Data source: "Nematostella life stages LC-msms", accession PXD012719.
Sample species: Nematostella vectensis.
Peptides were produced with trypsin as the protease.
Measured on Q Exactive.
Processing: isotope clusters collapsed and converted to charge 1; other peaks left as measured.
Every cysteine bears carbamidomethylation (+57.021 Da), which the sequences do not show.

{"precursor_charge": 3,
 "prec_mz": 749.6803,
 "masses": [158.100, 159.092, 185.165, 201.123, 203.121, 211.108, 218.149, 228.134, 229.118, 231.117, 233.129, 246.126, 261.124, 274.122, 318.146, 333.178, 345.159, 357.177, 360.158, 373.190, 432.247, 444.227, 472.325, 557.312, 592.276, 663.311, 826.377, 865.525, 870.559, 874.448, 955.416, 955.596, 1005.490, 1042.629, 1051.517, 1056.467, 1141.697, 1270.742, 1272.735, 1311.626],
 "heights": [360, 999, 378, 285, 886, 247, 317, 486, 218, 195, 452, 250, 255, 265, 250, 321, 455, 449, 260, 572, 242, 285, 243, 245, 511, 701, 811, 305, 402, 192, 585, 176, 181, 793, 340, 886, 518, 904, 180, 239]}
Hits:
- VICLAPYGMWTEYACVDAK [0.99]
Calculated monoisotopic mass: 2246.0210 Da
Protein match: Enoyl reductase (ER) domain-containing protein (NEMVEDRAFT_v1g86996, A7RMP3)
Protein's organism: Nematostella vectensis
Precursor neutral mass: 2246.019 Da
Peaks accounted for: Imm-W = 159.092 | a2 = 185.165 | y2-NH3 = 201.123 | y2 = 218.149 | PY-CO internal = 233.129 | IC-CO internal = 246.126 | PY internal = 261.124 | IC internal = 274.122 | PYG internal = 318.146 | y3 = 333.178 | CLA internal = 345.159 | b3 = 373.190 | y4 = 432.247 | b5 = 557.312 | y5 = 592.276 | y6 = 663.311 | y7 = 826.377 | b8 = 874.448 | y8 = 955.416 | b9 = 1005.490 | y9 = 1056.467